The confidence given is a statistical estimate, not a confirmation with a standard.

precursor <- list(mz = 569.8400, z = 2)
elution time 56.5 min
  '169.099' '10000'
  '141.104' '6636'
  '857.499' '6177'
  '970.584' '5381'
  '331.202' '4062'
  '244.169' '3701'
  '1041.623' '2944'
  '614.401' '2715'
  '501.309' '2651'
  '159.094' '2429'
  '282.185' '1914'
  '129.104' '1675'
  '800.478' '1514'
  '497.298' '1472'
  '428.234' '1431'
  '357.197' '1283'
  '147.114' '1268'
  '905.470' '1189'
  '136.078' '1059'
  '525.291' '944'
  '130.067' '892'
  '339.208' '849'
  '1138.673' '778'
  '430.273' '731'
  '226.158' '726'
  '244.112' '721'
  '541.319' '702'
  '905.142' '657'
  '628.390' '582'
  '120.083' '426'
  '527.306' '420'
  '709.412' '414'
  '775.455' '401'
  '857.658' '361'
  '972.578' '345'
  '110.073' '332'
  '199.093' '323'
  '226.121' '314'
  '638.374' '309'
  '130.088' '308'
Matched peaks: 129.104 y1-H2O+ | 130.088 y1-NH3+ | 141.104 a2+ | 147.114 y1+ | 159.094 W immonium | 169.099 b2+ | 226.158 y2-H2O+ | 244.112 internal GW | 244.169 y2+ | 282.185 b3+ | 331.202 y3+ | 339.208 b4+ | 357.197 internal LGW | 428.234 internal ALGW | 430.273 y4+ | 501.309 y5+ | 525.291 b5+ | 614.401 y6+ | 638.374 b6+ | 709.412 b7+ | 800.478 y7+ | 857.499 y8+ | 970.584 y9+ | 1041.623 y10+ | 1138.673 p+
Leading candidate: PALGWIAVSPK (confident)
Mods: none | Calculated mass: 1137.6546 Da | Precursor error: +9.5 ppm | Cleavages seen: 10 of 10 | Precursor neutral mass: 1137.665 Da

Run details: Source organism: Homo sapiens. Method used for fragmentation: HCD.